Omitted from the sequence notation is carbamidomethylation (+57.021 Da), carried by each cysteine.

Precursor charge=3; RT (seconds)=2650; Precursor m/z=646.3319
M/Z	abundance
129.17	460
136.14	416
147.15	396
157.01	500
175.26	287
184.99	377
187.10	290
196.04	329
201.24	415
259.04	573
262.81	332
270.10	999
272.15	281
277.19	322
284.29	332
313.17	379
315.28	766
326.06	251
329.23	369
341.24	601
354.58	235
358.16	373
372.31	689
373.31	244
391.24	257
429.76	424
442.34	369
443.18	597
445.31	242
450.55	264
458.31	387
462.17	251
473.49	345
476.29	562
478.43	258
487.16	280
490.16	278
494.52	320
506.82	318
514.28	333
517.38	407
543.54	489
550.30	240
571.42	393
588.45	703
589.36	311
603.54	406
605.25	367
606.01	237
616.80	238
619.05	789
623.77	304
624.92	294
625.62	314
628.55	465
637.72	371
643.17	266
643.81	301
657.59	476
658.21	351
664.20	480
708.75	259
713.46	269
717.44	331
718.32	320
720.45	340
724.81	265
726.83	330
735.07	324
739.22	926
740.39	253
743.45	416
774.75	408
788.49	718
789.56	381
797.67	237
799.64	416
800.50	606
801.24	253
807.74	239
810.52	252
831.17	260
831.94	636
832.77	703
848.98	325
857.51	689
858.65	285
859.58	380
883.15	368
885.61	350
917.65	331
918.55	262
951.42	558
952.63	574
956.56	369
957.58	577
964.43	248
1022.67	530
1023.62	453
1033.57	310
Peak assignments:
136.14 imm. Y
147.15 y1
187.10 y2-NH3
272.15 y6²⁺
277.19 b2
543.54 y6
657.59 y15²⁺
739.22 y16²⁺
743.45 y8
774.75 y17²⁺ or b16²⁺
800.50 y9
831.17 y18²⁺
857.51 y10
858.65 y10 M+1
956.56 y11
964.43 b9-NH3
Putative peptide: EM[Oxidation]IAYGSNVVGGVTPGKGGK
Estimated probability: 99%
Elemental formula: C83H137N23O28S; Monoisotopic mass: 1935.9724 Da; Matched intensity: 17%; Backbone bonds with an ion: 9 of 19; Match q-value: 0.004; Organism: Methylorubrum extorquens; Measured neutral mass: 1935.974 Da; Stretches of unproven order: E1-M2, I3-A4, G6-V9, V13-T14, P15-G19

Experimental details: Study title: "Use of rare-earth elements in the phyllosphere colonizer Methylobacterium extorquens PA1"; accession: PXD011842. The material is from Methylorubrum extorquens PA1. Conditions of this sample: strain: PA1; material: bacterial cells. The digestion used trypsin. The peptide ions were fragmented by HCD; the mass spectrometer was Orbitrap Fusion. Fragment tolerance: 0.5 m/z.